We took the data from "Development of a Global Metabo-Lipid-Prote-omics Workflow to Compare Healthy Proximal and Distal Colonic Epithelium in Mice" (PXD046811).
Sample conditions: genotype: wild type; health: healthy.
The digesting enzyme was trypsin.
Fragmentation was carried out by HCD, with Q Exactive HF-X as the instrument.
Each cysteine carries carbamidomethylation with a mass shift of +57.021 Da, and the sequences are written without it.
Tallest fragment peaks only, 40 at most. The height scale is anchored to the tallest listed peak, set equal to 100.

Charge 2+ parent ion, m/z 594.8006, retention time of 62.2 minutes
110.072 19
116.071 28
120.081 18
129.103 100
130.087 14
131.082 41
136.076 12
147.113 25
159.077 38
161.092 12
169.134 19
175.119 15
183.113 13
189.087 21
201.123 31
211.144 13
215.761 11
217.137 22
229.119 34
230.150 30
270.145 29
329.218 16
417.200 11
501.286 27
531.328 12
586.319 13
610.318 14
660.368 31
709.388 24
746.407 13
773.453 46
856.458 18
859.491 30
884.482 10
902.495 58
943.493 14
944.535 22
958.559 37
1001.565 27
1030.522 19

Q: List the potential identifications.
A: SASSFVQTSFK - 0.99

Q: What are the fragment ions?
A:
129.103  y1-H2O
131.082  a2
159.077  b2
147.113  y1
709.388  y6
1030.522  y9
120.081  immonium F
856.458  y7
943.493  y8
610.318  y5
130.087  y1-NH3

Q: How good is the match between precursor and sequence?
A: From the calculated m/z, 594.7984, an error of +3.7 ppm follows.

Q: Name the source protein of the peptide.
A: E3 SUMO-protein ligase RanBP2 (Ranbp2, Q9ERU9), residues 1438 to 1448.

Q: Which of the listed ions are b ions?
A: b2.

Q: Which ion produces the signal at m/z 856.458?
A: It is y7 at m/z 856.458: the last 7 residues (FVQTSFK), charge 1+.